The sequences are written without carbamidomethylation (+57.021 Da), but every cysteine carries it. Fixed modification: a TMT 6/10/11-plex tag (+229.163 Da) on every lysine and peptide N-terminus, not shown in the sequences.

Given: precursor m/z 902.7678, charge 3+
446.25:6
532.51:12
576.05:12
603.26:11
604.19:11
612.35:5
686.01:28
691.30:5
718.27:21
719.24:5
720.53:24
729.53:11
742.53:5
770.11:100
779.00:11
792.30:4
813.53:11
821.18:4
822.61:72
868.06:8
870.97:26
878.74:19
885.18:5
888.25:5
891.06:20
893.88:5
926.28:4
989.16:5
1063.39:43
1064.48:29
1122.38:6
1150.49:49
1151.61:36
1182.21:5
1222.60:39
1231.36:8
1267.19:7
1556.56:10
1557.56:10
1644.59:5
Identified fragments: 446.25 = y4+, 604.19 = y6+ +SA, 691.30 = y7+ +S, 792.30 = y8+ +T, 1063.39 = y11+ +PSS, 532.51 = y11++, 1150.49 = y12+ +S, 576.05 = y12++, 742.53 = y15++ +FSV, 718.27 = b4+, 612.35 = b9++, 1556.56 = b12+ +FSV, 779.00 = b12++, 822.61 = b13++ +S, 870.97 = b14++ +P, 893.88 = y18-H2O++, 885.18 = b6-NH3+, 770.11 = b12-H2O++, 813.53 = b13-H2O++, 719.24 = b4+ M+1, 1064.48 = y11+ M+1, 1151.61 = y12+ M+1, 1557.56 = b12+ M+1
Likeliest peptide: DMNQPSSSFFSVSPSSTSSATVAR
P(correct): 90%
Modifications: only the fixed ones | Elemental formula: C111[13C]4H181N30[15N]O42S | Calculated monoisotopic mass: 2705.2806 Da | Precursor mass error: +0.4 ppm | Share of listed intensity explained: 70% | Backbone bonds with an ion: 9 of 23 | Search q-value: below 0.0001 | From protein: Double-stranded RNA-binding protein Staufen homolog 2 (Stau2, Q8CJ67) | Species: Mus musculus | Residues the ladder does not order: D1-Q4, P5-F9, F10-V12, S19-A20, T21-R24

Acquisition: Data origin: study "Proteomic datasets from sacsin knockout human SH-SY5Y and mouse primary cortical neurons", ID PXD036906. The material is from Mus musculus. The study asks how loss of sacsin, the protein mutated in the inherited cerebellar ataxia ARSACS, causes cellular deficits. Sacsin knockout and wild type human SH-SY5Y cells and mouse primary cortical neurons were profiled by proteome, phosphoproteome, kinome and surfaceome analyses. The single run here is a TMT-multiplexed primary neuron proteome search result that combines both genotypes. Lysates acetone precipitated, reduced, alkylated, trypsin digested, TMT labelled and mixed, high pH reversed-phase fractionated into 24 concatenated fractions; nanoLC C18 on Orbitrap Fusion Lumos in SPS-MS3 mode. Peptides were produced with trypsin as the protease. Fragmentation method: CID. MS2 resolution: low (0.5 m/z tolerance).